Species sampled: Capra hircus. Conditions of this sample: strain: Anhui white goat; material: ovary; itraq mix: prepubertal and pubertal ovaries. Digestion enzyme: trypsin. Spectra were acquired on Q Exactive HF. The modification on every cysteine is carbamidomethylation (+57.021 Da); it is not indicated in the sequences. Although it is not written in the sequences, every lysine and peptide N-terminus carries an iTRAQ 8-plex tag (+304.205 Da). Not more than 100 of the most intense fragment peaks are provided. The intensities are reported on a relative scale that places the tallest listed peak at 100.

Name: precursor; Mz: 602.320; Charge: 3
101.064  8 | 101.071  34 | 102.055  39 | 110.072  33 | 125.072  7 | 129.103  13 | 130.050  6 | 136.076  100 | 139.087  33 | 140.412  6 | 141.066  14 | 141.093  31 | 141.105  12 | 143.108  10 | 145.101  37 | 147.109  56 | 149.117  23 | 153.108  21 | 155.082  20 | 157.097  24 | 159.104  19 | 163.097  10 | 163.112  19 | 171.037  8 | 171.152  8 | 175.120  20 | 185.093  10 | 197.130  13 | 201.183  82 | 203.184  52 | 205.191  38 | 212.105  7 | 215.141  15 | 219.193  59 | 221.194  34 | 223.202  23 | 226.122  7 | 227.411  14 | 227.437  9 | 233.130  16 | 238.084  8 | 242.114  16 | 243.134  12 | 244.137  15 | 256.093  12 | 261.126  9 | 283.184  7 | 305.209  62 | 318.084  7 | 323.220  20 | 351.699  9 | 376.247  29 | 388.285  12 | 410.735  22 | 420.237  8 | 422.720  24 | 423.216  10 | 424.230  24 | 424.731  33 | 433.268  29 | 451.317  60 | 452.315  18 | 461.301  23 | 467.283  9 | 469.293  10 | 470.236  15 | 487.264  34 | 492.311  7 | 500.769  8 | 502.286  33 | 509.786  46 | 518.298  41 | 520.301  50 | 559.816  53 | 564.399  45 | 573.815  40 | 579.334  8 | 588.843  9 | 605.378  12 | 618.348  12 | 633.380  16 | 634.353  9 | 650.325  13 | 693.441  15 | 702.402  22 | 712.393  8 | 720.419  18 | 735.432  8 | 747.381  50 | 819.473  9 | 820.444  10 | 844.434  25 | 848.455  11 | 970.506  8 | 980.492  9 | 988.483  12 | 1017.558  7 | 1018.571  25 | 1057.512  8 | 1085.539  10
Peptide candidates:
* AGSISPGSPPYPQSR, near certain, 99%
Formula: C72[13C]7H125N22[15N]O25; Explained intensity: 26%; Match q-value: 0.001
Ion assignments:
101.071	imm Q
136.076	imm Y
175.120	y1
242.114	internal-SPG
244.137	y4 2+
376.247	b1
422.720	y7 2+
433.268	b2
470.236	y4-NH3
487.264	y4
492.311	a3
502.286	b3-H2O
520.301	b3
633.380	b4
650.325	y5
702.402	b5-H2O
720.419	b5
747.381	y6
844.434	y7
988.483	y9
1085.539	y10